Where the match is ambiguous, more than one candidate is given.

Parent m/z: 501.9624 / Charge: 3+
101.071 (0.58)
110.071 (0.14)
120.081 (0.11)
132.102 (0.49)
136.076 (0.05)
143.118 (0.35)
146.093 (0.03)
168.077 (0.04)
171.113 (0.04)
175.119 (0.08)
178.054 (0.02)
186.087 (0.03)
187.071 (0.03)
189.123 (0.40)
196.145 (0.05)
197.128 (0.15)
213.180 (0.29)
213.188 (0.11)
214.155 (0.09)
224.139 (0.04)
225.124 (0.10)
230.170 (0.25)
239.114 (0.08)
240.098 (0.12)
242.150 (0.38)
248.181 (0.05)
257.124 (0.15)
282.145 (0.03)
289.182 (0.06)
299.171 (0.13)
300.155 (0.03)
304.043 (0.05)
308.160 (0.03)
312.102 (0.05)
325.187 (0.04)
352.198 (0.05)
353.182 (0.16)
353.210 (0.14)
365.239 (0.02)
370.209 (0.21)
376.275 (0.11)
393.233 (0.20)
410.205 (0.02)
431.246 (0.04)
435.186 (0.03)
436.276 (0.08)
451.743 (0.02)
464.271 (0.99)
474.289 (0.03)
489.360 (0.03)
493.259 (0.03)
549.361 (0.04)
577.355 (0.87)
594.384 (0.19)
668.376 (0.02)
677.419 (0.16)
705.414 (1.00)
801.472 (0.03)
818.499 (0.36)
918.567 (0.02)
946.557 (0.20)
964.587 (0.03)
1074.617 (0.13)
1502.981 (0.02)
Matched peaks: imm Q 101.071 | y1 132.102 | imm Y 136.076 | y2-H2O 171.113 | internal QG 186.087 | y2 189.123 | internal LQ-CO 214.155 | cleaved tag 230.170 | internal LQ 242.150 | internal QQ 257.124 | y3-H2O 299.171 | y3-NH3 300.155 | a1 365.239 | internal QLQ 370.209 | b1 393.233 | a2 436.276 | b2 464.271 | a3 549.361 | b3 577.355 | a4 677.419 | b4 705.414 | b5-NH3 801.472 | b5 818.499 | a6 918.567 | b6 946.557 | b7 1074.617
Proposed peptides:
1. [TMT6plex]-YALQLQQIQGL [99%]
Modified residues: a TMT 6/10/11-plex tag on the N-terminus; Calculated mass: 1502.8660 Da; Precursor error: -0.4 ppm; Bond coverage: 9 of 10; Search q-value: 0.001; Precursor neutral mass: 1502.865 Da; Residues the ladder does not order: I8-Q9

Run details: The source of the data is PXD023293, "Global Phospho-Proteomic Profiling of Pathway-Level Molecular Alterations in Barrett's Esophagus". Taxon: Homo sapiens. Conditions of this sample: material: esophageal biopsy; multiplexed: Barrett's esophagus, paired adjacent normal and non-Barrett's control biopsies. Protease: trypsin. Instrument for these spectra: Q Exactive HF-X. Multiply charged fragments may be listed at their singly charged m/z, since the data were charge-deconvoluted.